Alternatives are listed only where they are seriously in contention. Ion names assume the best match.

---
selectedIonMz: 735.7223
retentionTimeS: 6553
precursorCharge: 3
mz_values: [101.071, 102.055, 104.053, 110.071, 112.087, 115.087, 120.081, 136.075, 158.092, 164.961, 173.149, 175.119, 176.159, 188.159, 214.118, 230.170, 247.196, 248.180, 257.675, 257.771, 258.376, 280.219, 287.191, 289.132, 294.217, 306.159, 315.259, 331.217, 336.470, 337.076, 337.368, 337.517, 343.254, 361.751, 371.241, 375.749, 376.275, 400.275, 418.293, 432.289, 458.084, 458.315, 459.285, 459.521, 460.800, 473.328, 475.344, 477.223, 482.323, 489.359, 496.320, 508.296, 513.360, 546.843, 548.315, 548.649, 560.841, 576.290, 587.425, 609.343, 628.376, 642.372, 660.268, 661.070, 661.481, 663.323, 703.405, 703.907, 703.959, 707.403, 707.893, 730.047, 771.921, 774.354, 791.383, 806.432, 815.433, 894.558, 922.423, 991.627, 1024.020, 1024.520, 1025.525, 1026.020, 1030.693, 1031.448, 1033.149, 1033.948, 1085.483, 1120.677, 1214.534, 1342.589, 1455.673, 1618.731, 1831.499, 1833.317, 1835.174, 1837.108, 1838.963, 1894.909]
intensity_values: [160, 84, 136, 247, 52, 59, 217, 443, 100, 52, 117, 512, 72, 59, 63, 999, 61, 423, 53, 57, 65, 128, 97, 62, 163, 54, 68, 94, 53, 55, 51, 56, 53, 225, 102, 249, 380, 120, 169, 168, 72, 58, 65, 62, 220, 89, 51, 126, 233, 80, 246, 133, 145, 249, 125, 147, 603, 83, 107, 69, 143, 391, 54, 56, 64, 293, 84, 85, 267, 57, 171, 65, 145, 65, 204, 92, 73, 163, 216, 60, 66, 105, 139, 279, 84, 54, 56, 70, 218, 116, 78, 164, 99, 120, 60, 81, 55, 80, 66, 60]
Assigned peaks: 101.07 -> immonium Q; 102.06 -> immonium E; 104.05 -> immonium M; 112.09 -> immonium R-17; 136.08 -> immonium Y; 158.09 -> y1-17; 175.12 -> y1; 230.17 -> tag ion; 289.13 -> y2-17; 294.22 -> b1(2+); 306.16 -> y2; 375.75 -> b2(2+); 432.29 -> b3(2+); 460.80 -> b4(2+); 477.22 -> y4; 496.32 -> b5(2+); 560.84 -> b6(2+); 576.29 -> y5; 587.43 -> b1; 642.37 -> b7(2+); 663.32 -> y6; 707.89 -> b8(2+); 730.05 -> precursor-17(3+); 771.92 -> b9(2+); 774.35 -> y7-17; 791.38 -> y7; 806.43 -> b10-18(2+); 815.43 -> b10(2+); 922.42 -> y8; 991.63 -> b5; 1085.48 -> y9; 1120.68 -> b6; 1214.53 -> y10; 1342.59 -> y12; 1455.67 -> y13; 1618.73 -> y14
Candidates, best first: {"(tmt)-K(tmt)YLGAEYMQSVGNMR": "near certain, 99%"}
Modified residues: a TMT 6/10/11-plex tag on the N-terminus and a TMT 6/10/11-plex tag on K1 | Calculated monoisotopic mass: 2204.1488 Da | Share of listed intensity explained: 50% | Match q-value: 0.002 | Protein: Serotransferrin (Tf, Q921I1) | Location: 667-681 | Taxon: Mus musculus | Neutral mass: 2204.145 Da | Specificity: one end was not made by the enzyme

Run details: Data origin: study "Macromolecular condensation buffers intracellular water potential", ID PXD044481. Sample from Mus musculus. Sample conditions: material: primary lung fibroblasts; tmt channels: control, hypoosmotic, hyperosmotic, low temperature, high temperature (duplicates) mixed in one run. enzyme=trypsin. These are HCD spectra acquired on Q Exactive.